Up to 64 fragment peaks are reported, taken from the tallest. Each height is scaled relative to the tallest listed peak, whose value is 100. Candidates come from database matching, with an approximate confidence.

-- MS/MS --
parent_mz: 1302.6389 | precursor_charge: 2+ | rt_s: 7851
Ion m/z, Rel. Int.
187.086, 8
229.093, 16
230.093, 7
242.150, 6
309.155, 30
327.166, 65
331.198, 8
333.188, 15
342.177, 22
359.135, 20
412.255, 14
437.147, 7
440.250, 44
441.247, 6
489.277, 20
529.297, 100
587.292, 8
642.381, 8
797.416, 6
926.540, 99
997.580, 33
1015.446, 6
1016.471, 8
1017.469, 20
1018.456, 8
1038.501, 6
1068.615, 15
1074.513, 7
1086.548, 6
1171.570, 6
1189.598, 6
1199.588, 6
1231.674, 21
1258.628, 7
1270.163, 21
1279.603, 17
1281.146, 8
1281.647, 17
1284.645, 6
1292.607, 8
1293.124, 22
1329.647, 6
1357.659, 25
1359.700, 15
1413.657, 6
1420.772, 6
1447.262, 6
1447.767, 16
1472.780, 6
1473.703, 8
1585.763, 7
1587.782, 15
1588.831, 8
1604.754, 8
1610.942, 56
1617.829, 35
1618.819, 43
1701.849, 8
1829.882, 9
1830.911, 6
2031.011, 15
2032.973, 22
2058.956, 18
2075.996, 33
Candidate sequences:
  [Carbamyl]-WEIQDNKNKDVLC[Carbamidomethyl]FEIPTQIA (confidence 0.40)
Observed mass: 2603.263 Da
Assigned peaks: y(3) (331.20) | y(5) (529.30) | y(6) (642.38) | b(1) (230.09) | b(2) (359.14) | b(9) (1199.59) | b(11) (1413.66) | b(16) (2076.00) | b(16)++ (1038.50) | b(16)-NH3 (2058.96)

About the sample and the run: The specimen is from Nematostella vectensis. Enzyme: trypsin. The instrument was Q Exactive, and the fragmentation method was HCD.